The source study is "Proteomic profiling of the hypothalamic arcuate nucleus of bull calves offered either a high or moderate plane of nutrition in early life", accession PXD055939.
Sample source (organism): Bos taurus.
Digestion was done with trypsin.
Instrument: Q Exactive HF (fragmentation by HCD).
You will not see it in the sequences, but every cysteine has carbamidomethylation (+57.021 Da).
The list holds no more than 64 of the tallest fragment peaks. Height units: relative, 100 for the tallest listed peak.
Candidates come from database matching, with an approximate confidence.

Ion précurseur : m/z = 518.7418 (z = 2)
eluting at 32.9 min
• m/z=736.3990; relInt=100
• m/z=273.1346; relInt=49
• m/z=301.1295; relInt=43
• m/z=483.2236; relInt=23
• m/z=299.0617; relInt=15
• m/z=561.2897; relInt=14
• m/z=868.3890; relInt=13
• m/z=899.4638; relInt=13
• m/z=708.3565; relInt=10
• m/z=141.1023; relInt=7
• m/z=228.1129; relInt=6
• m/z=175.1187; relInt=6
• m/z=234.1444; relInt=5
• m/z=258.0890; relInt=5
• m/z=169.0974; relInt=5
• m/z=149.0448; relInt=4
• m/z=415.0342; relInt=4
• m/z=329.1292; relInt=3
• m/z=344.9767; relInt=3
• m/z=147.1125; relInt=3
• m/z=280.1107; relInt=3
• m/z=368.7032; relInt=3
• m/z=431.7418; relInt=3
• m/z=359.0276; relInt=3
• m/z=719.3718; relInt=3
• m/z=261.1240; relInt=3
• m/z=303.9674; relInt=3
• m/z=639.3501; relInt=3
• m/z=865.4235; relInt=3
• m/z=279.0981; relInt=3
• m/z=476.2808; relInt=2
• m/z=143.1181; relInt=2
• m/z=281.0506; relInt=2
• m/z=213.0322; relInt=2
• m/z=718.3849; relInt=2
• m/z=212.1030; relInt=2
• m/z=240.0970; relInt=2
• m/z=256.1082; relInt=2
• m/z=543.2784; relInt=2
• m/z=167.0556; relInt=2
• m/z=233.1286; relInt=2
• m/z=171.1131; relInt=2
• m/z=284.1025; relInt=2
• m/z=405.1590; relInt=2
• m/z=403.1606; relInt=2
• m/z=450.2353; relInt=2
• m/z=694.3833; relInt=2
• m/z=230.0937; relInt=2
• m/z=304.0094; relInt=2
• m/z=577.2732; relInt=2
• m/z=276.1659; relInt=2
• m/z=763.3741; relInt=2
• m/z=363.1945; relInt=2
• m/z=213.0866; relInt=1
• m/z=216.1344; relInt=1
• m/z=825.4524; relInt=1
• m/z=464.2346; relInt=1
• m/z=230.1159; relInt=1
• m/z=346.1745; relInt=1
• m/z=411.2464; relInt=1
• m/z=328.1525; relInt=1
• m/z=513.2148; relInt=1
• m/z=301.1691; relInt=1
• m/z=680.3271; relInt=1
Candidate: APCFPTESK (firm)
Modified residues: only the fixed ones
Elemental formula: C45H69N11O15S
Calculated monoisotopic mass: 1035.4695 Da
Mass error: -0.5 ppm
Matched intensity: 32%
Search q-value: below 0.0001
Organism: Bos taurus
Neutral mass: 1035.469 Da
Fragment annotation: 147.1125 y1, 234.1444 y2, 464.2346 y4, 561.2897 y5, 708.3565 y6, 868.3890 y7, 483.2236 y8(2+), 169.0974 b2, 329.1292 b3, 216.1344 y2-18, 543.2784 y5-18, 346.1745 y6-17(2+), 141.1023 a2, 301.1295 a3, 328.1525 PTE internal, 405.1590 PCF internal